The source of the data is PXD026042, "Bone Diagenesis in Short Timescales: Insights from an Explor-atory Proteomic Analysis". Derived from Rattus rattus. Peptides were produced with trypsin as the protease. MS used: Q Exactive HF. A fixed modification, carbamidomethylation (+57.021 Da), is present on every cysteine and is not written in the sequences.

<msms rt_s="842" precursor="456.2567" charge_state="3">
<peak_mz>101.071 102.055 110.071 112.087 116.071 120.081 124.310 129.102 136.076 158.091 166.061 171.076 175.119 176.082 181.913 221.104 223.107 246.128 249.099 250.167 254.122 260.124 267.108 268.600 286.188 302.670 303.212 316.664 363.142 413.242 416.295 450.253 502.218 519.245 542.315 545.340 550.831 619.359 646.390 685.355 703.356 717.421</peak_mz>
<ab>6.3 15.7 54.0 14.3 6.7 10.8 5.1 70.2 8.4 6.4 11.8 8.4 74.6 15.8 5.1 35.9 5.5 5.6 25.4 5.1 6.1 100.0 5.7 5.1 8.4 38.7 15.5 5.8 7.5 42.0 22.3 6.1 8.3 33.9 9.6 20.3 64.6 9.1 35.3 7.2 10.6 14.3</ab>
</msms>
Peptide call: EHNRLATELKR 99%
PTMs: none
Error: +0.4 ppm
Share of listed intensity explained: 69%
Cleavages seen: 8 of 10
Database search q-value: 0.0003
Measured neutral mass: 1365.748 Da
Residues the ladder does not order: N3-L5
Assigned peaks:
175.119: y1
303.212: y2
416.295: y3
545.340: y4
646.390: y5
717.421: y6
550.831: y9(2+)
619.359: y10(2+)
413.242: y10(3+)
267.108: b2
158.091: y1-17
286.188: y2-17
542.315: y9-17(2+)
249.099: b2-18
363.142: b3-18
519.245: b4-18
260.124: b4-18(2+)
316.664: b5-18(2+)
703.356: b6-18
102.055: a1
450.253: prec-18(3+)
110.071: imm(H)
112.087: imm(R-17)